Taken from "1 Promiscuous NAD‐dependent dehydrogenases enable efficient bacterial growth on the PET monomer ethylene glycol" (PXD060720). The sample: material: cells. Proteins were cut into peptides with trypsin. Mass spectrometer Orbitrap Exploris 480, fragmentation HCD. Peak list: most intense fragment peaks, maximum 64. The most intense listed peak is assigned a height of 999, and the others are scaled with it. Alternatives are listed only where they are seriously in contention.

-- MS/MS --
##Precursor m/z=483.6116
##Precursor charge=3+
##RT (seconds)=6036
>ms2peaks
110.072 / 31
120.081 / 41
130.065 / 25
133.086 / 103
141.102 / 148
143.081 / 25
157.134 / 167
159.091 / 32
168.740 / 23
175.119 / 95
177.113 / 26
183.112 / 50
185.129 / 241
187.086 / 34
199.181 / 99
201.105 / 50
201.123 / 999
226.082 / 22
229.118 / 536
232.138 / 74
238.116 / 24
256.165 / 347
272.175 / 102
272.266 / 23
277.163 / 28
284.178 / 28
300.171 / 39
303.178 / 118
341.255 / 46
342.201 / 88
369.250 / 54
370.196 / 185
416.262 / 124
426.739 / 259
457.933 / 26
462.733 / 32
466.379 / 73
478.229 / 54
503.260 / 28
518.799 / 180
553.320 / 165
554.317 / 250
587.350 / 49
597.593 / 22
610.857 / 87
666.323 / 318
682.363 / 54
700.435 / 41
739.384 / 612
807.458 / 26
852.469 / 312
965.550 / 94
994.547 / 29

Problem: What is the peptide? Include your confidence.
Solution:
- DLLAALLGEHLAGR	99%

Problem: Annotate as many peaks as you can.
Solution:
110.072 imm H
143.081 AA internal
157.134 LA-CO internal
175.119 y(1)
185.129 LA internal
201.123 a(2)
229.118 b(2)
232.138 y(2)
256.165 LAA internal
277.163 y(5)^2
303.178 y(3)
342.201 b(3)
369.250 LLAA internal
370.196 y(7)^2
416.262 y(4)
426.739 y(8)^2
518.799 y(10)^2
553.320 y(5)
554.317 y(11)^2
610.857 y(12)^2
682.363 y(6)
739.384 y(7)
852.469 y(8)
965.550 y(9)

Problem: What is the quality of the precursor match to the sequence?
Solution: The error is -1.2 ppm relative to the theoretical m/z of 483.6122.